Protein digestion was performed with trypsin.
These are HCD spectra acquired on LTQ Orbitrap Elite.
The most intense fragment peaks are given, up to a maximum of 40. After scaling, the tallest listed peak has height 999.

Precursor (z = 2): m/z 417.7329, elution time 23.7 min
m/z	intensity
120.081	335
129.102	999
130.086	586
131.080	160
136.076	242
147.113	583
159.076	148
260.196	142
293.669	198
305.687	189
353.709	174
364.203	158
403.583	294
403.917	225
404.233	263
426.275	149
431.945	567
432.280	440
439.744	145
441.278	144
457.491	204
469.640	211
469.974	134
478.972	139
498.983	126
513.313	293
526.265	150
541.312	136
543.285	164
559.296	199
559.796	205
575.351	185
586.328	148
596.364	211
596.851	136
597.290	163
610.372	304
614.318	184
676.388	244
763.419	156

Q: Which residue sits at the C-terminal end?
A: Lysine (K)

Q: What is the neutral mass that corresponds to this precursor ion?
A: 833.451 Da, from (m/z − 1.00728) × 2.

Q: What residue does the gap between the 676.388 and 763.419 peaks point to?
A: Observed difference: 87.031. Matching residue: serine (S). Residue mass: 87.032.

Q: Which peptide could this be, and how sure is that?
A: ASTSEVLK
ID confidence: 98%

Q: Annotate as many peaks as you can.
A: y1-H2O = 129.102, y1-NH3 = 130.086, a2 = 131.080, y1 = 147.113, b2 = 159.076, y2 = 260.196, y6 = 676.388, y7 = 763.419

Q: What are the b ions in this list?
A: b2.

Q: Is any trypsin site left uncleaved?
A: Zero.

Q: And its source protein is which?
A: von Willebrand factor (VWF, P04275), residues 1355 to 1362.

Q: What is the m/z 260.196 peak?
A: The signal at m/z 260.196 corresponds to y2, namely the last 2 residues (LK), charge 1+.